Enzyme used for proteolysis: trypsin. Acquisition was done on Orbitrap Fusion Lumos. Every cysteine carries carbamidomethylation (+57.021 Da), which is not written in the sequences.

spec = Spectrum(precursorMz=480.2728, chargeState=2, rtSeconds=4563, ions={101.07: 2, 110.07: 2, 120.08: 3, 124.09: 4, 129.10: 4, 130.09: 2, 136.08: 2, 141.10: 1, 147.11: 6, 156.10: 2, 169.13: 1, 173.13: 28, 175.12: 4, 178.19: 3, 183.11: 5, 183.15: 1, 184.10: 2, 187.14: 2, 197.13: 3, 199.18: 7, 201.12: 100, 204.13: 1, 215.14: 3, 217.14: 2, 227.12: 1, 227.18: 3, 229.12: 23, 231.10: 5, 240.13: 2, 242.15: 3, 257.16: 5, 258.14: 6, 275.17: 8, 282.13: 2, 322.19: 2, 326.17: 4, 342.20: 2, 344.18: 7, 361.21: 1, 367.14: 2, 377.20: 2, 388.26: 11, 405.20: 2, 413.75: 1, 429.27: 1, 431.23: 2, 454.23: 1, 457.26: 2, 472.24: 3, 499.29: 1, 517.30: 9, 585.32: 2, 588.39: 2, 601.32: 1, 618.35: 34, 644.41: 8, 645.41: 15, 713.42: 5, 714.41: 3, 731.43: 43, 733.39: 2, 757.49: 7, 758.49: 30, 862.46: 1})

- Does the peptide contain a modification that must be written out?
  The answer is no.

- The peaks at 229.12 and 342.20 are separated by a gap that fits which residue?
  Spacing 113.08 -> leucine or isoleucine (L/I), residue mass 113.08.

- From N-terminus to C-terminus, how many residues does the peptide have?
  The peptide has 8 residues.

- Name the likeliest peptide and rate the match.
  DLLTELQK
P(correct): 0.99

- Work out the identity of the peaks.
  101.07 imm Q, 129.10 y1-H2O, 130.09 y1-NH3, 147.11 y1, 187.14 int. LT-CO, 197.13 int. LT-H2O, 199.18 int. LL-CO, 201.12 a2, 215.14 int. LT, 227.18 int. LL, 229.12 b2, 231.10 int. TE, 242.15 int. LQ, 257.16 y2-H2O, 258.14 y2-NH3, 275.17 y2, 326.17 int. LTE-H2O, 342.20 b3, 344.18 int. LTE, 388.26 y3, 413.75 y7-H2O++, 457.26 int. LLTE, 472.24 int. TELQ, 499.29 y4-H2O, 517.30 y4, 601.32 y5-NH3, 618.35 y5, 713.42 y6-H2O, 714.41 y6-NH3, 731.43 y6

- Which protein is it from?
  Kinectin (KTN1, Q86UP2), residues 1232 to 1239.

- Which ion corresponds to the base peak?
  m/z: 201.12 | Ion: a2 | Description: the first 2 residues (DL), charge 1+, minus CO